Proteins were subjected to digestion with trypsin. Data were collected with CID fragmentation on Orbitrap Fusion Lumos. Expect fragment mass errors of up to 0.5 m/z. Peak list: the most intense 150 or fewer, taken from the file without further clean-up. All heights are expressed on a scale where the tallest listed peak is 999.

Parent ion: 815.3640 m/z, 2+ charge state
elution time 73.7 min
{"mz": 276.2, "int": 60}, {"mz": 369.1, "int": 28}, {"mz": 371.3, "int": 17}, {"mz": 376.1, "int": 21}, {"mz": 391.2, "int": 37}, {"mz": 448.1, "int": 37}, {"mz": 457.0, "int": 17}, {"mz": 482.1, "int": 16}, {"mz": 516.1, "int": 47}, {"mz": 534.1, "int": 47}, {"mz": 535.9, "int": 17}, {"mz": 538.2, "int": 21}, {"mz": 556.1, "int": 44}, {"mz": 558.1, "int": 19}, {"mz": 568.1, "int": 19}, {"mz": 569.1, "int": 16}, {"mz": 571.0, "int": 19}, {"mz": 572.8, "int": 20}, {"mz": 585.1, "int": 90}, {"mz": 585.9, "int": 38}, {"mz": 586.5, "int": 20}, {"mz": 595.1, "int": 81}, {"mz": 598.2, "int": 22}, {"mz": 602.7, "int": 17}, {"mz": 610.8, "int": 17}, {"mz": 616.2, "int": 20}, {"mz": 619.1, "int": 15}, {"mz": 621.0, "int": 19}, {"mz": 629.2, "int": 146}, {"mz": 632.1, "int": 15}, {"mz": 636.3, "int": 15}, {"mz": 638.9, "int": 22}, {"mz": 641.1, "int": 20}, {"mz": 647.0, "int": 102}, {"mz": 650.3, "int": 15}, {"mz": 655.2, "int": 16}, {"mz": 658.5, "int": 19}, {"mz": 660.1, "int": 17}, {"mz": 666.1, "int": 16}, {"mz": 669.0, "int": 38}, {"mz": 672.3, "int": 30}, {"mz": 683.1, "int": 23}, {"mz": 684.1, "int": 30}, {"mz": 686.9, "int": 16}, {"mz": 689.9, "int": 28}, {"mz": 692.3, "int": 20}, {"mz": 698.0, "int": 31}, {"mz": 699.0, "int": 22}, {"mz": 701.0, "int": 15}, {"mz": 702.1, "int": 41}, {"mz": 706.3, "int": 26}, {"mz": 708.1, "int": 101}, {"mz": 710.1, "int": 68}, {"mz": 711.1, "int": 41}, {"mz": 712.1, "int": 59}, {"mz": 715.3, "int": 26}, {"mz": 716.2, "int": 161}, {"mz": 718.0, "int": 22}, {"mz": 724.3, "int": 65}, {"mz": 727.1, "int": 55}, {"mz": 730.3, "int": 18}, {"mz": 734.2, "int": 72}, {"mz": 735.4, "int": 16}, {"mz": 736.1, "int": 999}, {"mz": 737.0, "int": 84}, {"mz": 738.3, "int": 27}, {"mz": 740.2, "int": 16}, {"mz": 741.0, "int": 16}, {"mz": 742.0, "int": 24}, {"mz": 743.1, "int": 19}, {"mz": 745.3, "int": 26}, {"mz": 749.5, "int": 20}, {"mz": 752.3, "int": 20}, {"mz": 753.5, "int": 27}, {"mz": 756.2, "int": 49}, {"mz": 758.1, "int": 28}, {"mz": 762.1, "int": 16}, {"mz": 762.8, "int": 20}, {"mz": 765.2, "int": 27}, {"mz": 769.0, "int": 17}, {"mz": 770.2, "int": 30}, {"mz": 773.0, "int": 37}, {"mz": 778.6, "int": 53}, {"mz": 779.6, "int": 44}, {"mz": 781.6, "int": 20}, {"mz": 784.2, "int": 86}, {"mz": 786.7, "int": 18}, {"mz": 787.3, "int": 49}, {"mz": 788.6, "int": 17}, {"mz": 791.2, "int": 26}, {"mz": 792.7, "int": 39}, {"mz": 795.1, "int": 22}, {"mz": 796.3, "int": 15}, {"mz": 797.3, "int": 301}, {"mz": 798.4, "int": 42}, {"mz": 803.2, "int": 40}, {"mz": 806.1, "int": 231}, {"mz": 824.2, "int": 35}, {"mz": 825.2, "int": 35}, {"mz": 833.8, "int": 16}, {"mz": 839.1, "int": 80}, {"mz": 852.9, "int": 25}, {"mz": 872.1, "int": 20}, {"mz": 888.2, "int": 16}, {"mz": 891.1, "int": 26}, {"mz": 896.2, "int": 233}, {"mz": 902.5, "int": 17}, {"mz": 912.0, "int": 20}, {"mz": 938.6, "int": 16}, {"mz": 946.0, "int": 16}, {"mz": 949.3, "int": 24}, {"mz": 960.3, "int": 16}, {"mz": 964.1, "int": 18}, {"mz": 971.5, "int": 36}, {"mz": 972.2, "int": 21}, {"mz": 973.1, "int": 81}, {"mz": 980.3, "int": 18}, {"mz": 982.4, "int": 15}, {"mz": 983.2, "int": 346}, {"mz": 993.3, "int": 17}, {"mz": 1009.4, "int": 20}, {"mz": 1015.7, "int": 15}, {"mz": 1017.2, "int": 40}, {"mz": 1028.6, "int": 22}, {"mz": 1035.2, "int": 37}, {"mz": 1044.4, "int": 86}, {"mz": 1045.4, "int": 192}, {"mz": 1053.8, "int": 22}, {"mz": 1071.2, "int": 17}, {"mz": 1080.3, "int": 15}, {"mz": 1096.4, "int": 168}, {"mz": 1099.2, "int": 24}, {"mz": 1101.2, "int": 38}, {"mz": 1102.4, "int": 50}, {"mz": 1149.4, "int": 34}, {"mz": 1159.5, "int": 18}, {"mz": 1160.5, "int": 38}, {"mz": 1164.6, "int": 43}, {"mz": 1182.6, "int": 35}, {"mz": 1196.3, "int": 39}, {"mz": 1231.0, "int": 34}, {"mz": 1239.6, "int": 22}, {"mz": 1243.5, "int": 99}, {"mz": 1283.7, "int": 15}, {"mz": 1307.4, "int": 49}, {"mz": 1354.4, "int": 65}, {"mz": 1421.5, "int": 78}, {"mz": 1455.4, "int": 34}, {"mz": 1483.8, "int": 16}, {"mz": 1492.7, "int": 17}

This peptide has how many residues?
15 residues.

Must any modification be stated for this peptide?
The answer is no.

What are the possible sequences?
GTPMFLSGDEFGDTR
ID confidence: near certain

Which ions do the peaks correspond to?
b4-H2O 369.1, y3 391.2, y4 448.1, b5-H2O 516.1, b5 534.1, y5 595.1, b6-H2O 629.2, b6 647.0, b7-H2O 716.2, y6 724.3, b7 734.2, y13++ 736.1, b8 791.2, parent-H2O++ 806.1, y7 839.1, y8 896.2, y9 983.2, y10 1096.4, y11 1243.5, b13 1354.4, b14 1455.4

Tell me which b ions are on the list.
b5, b6, b7, b8, b13 and b14.

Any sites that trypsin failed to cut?
No, none.